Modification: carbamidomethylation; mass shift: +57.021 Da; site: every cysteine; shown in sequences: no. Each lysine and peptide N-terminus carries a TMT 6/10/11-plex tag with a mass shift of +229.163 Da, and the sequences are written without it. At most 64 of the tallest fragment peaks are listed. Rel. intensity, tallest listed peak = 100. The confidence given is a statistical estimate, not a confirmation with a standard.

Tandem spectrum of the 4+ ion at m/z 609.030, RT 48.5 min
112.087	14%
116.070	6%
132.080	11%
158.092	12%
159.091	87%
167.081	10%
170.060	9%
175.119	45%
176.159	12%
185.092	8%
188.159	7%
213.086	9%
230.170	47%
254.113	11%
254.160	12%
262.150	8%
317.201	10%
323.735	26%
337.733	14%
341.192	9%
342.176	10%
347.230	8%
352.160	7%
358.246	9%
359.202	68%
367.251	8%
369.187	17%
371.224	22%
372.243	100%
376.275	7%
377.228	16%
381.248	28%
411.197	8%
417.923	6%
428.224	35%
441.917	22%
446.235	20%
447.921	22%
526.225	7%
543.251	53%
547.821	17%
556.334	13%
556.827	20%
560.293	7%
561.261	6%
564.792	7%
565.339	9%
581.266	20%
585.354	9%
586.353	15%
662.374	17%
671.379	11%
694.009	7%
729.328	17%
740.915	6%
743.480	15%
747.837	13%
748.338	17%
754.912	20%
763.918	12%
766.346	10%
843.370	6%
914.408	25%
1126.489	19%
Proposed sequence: SKS[Phospho]PRDPDANWDS[Phospho]PSR
Assignment confidence: high
Mods: phosphorylation on S3 and phosphorylation on S13 | Bonds covered: 5 of 15 | Protein match: AF4/FMR2 family member 4 (AFF4, Q9UHB7) | Protein's organism: Homo sapiens | Measured neutral mass: 2432.091 Da | Order not fixed by the main ion series: S3-S13
Interpreted peaks: {"112.087": "Imm-R-NH3", "158.092": "y1-NH3", "159.091": "Imm-W", "167.081": "internal PS-H2O", "175.119": "y1", "185.092": "internal PS", "213.086": "internal DP", "230.170": "whole tag", "254.160": "internal PR", "262.150": "y2", "317.201": "b1", "337.733": "b2++", "341.192": "y3-H2O", "342.176": "y3-NH3", "359.202": "y3", "369.187": "internal PRD", "372.243": "b3-H3PO4++", "428.224": "y4-H3PO4", "543.251": "y5-H3PO4", "556.334": "b6-H3PO4++", "581.266": "internal PRDPD", "662.374": "b8-H3PO4++", "729.328": "y6-H3PO4", "743.480": "b3-H3PO4", "747.837": "y13-H3PO4++", "748.338": "y13-H3PO4++ isotope", "754.912": "b10-H3PO4++", "843.370": "y7-H3PO4", "914.408": "y8-H3PO4", "1126.489": "y10-H3PO4"}

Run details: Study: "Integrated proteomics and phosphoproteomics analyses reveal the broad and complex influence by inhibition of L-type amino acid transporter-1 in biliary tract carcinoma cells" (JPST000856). In terms of species, the sample is from Homo sapiens. Sample conditions: strain: KKU-100; material: biliary tract cancer cells; extract: IMAC phosphopeptide enrichment. The protein sample was treated with trypsin for digestion. Spectra were acquired on Q Exactive.